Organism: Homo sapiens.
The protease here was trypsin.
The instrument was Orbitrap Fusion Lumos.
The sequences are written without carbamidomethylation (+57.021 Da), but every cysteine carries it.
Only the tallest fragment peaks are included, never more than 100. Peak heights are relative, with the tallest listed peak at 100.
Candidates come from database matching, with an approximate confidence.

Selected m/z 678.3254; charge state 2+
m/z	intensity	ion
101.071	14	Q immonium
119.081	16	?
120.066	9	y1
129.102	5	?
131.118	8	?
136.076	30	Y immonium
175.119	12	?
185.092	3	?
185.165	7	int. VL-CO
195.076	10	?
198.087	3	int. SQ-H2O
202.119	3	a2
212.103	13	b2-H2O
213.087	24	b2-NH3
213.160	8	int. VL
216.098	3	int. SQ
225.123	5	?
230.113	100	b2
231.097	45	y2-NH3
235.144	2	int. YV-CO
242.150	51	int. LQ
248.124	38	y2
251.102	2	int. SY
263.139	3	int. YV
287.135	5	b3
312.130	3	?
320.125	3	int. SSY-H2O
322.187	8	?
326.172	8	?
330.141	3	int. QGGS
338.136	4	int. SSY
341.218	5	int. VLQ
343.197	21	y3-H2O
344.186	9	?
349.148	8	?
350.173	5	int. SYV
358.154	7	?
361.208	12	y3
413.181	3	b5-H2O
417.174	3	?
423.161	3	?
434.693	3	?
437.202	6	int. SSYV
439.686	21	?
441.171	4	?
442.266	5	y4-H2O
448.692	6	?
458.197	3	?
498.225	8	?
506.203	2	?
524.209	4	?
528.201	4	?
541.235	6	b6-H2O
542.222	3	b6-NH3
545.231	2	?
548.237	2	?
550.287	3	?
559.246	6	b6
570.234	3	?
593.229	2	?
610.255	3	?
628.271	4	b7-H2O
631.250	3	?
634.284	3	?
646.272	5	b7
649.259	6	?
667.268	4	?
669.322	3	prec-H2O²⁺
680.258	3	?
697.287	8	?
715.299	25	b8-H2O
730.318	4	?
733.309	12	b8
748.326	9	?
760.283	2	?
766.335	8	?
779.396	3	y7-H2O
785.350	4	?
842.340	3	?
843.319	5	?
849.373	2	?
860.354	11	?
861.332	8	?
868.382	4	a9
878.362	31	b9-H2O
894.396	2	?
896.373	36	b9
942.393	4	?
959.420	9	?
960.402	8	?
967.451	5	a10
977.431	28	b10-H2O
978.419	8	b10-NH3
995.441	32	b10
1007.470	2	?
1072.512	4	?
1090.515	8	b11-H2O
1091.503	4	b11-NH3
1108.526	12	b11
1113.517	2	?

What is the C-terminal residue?
Threonine, i.e. T.

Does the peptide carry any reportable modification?
No, none.

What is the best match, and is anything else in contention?
TQGGSQSSYVLQT, probability 99%